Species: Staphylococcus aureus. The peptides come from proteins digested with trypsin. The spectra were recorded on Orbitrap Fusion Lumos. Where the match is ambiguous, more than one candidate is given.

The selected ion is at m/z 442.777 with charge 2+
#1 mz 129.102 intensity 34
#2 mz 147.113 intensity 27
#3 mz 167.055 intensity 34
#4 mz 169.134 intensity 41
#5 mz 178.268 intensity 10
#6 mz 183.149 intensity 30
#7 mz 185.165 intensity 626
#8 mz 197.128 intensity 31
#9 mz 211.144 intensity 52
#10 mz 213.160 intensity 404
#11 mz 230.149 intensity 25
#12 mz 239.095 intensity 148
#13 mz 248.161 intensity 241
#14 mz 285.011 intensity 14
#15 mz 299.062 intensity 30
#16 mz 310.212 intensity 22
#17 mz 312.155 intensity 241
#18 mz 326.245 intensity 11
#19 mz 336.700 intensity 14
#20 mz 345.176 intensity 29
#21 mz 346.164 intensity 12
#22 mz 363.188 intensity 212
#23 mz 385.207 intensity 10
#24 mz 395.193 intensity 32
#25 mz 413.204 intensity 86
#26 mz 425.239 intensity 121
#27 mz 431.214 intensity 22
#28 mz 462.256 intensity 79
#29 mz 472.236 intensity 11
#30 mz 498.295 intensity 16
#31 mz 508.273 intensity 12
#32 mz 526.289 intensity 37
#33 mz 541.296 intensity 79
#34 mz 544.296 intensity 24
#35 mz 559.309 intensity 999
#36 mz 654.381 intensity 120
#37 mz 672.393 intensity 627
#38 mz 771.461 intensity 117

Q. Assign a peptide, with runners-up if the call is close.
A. IVLPVDTK (99%)

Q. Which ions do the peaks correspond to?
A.
129.102 y1-H2O
147.113 y1
169.134 int(PV-CO)
183.149 int(LP-CO)
185.165 a2
197.128 int(PV)
211.144 int(LP)
213.160 b2
230.149 y2-H2O
248.161 y2
310.212 int(VLP)
312.155 int(PVD)
326.245 b3
336.700 y6++
345.176 y3-H2O
346.164 y3-NH3
363.188 y3
413.204 int(PVDT)
425.239 int(LPVD)
462.256 y4
541.296 y5-H2O
559.309 y5
654.381 y6-H2O
672.393 y6
771.461 y7